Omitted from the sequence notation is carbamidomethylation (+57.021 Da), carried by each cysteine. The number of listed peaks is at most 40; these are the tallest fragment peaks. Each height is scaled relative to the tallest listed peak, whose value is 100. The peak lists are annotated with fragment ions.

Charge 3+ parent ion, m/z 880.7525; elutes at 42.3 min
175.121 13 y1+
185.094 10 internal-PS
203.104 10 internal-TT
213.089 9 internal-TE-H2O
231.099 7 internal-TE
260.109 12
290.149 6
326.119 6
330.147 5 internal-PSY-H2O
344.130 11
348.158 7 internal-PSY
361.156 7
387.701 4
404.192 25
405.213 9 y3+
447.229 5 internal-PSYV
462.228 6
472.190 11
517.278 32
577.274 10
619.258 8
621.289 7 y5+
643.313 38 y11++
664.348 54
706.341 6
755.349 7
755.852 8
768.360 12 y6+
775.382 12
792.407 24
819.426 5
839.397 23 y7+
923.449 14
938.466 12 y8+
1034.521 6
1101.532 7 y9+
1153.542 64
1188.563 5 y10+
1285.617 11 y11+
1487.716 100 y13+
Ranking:
  [Acetyl]-EIIANDQGNRTTPSYVAFTDTER - 0.45
  [Acetyl]-EILANDQGNRTTPSYVAFTDTER - 0.45
Measured neutral mass: 2639.236 Da

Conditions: The sample is from Homo sapiens. The peptide ions were fragmented by HCD.